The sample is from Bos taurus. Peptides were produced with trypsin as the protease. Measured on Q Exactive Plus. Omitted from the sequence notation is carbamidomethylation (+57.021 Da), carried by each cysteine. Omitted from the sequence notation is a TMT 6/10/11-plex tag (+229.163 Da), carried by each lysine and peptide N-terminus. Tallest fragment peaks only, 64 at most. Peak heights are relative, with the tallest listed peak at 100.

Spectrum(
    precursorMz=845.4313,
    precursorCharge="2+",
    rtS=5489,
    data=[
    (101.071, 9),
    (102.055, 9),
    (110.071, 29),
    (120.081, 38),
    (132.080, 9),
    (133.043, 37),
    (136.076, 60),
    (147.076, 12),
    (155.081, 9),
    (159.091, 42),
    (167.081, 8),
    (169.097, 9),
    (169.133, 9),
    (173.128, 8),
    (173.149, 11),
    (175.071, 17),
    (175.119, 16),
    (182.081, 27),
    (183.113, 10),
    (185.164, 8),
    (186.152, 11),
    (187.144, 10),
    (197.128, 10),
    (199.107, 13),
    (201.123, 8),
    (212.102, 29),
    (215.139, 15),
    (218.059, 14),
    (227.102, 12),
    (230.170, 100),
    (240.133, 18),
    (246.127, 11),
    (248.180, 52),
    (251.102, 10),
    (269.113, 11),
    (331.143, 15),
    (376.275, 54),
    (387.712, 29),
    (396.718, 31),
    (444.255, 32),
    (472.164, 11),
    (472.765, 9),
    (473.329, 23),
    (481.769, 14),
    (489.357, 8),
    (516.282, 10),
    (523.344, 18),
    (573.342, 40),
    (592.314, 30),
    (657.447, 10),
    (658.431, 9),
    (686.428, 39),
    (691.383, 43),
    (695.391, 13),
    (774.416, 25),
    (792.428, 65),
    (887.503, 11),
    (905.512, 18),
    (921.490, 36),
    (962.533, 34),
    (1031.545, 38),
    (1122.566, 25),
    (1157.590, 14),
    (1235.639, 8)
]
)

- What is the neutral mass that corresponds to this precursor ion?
  Neutral mass = 2 × (m/z − 1.00728) = 1688.848 Da.

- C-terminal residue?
  Residue: tyrosine (Y).

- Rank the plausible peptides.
  SSSTVTLGCLVSSY (almost certain)

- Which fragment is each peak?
  m/z 133.04: C(cam) immonium
m/z 136.08: Y immonium
m/z 182.08: y1
m/z 230.17: intact tag
m/z 251.10: y2-H2O
m/z 269.11: y2
m/z 331.14: int LGC
m/z 592.31: b4
m/z 691.38: b5
m/z 774.42: b6-H2O
m/z 792.43: b6
m/z 887.50: b7-H2O
m/z 905.51: b7
m/z 962.53: b8
m/z 1122.57: b9
m/z 1235.64: b10

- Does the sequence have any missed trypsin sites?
  Missed sites: 0.